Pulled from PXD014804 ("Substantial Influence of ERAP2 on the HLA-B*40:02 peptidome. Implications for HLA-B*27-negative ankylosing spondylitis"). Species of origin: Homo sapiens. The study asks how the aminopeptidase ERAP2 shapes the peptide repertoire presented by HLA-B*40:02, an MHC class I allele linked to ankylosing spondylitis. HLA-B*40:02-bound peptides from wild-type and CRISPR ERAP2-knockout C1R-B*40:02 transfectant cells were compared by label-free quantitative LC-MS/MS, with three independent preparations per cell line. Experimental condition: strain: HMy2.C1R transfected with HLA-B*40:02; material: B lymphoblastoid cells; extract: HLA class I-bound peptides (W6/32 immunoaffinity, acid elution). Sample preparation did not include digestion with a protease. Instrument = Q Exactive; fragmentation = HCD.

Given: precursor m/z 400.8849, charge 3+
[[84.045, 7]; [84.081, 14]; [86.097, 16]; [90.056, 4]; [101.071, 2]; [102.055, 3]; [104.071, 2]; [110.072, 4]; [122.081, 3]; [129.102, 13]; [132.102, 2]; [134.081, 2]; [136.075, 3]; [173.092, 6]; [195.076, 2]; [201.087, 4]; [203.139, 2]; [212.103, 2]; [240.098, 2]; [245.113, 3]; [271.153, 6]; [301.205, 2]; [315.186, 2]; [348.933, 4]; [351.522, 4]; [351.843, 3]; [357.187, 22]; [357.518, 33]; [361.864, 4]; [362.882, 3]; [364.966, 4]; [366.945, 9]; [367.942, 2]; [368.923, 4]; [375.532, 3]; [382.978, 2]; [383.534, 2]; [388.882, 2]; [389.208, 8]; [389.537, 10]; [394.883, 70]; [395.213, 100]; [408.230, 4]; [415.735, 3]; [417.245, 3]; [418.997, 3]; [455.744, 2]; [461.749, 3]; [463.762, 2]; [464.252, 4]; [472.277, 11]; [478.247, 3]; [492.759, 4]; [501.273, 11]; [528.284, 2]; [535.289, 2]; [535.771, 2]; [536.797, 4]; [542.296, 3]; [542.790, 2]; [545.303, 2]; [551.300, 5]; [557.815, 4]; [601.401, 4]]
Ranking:
  QEKRNQERL | 99%
Mods: none | Elemental formula: C48H85N19O17 | Theoretical neutral mass: 1199.6371 Da | Precursor error: -3.5 ppm | Protein match: Putative RNA-binding protein Luc7-like 2 (LUC7L2, Q9Y383) | Location: 236-244 | Protein's organism: Homo sapiens | Neutral mass: 1199.633 Da | Residues the ladder does not order: E7-R8
Peak identities:
imm E-H2O	84.05
imm K-NH3	84.08
imm L/I	86.10
a(1)	101.07
imm E	102.06
y(1)	132.10
b(2)-H2O	240.10
RN internal	271.15
y(7) 3+	315.19
parent-H2O 3+	394.88
parent-NH3 3+	395.21
y(6) 2+	408.23
y(3)	417.25
y(7)-NH3 2+	463.76
y(7) 2+	472.28
y(4)-NH3	528.28
y(8) 2+	536.80
b(4)	542.30
y(4)	545.30